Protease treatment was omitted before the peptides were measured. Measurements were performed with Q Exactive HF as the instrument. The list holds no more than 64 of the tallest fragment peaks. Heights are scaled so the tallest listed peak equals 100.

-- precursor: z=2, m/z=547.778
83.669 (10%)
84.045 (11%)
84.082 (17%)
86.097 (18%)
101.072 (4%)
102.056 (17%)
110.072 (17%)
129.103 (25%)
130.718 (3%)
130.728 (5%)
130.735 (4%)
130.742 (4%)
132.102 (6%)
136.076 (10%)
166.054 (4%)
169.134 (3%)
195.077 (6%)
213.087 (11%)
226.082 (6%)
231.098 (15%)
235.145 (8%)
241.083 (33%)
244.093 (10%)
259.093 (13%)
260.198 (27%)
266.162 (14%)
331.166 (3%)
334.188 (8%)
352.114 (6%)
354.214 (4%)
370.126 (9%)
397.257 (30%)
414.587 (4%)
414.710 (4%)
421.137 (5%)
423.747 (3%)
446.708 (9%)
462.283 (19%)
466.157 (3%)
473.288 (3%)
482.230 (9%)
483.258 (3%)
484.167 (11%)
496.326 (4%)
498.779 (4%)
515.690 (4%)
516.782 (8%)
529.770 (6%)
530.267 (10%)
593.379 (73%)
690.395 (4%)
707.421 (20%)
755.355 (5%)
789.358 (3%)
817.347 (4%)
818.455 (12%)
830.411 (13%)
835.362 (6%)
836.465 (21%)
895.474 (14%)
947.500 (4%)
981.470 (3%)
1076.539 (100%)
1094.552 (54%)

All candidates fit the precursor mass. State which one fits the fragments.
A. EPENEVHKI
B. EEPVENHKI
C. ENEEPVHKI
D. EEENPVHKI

Answer D: EEENPVHKI. For the b and y ions, the match counts are 7 for A, 8 for B, 9 for C and 12 for D.

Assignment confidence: 0.99
Fragment matches:
ion	m/z
y5	593.379
p	1094.552
b2-H2O	241.083
y3	397.257
y2	260.198
y7	836.465
y6	707.421
internal PVHK	462.283
Imm-L/I	86.097
Imm-H	110.072
a1	102.056
Imm-K-NH3	84.082
a2	231.098
internal HK	266.162
b2	259.093
y7-H2O	818.455
b4-H2O	484.167
Imm-E-H2O	84.045
internal EN	244.093
b3-H2O	370.126
b8++	482.230
internal PVH	334.188
internal EN-H2O	226.082
b7	835.362
y1	132.102
y6++	354.214
y4	496.326
y8-H2O	947.500
b7-H2O	817.347
y6-NH3	690.395
y8++	483.258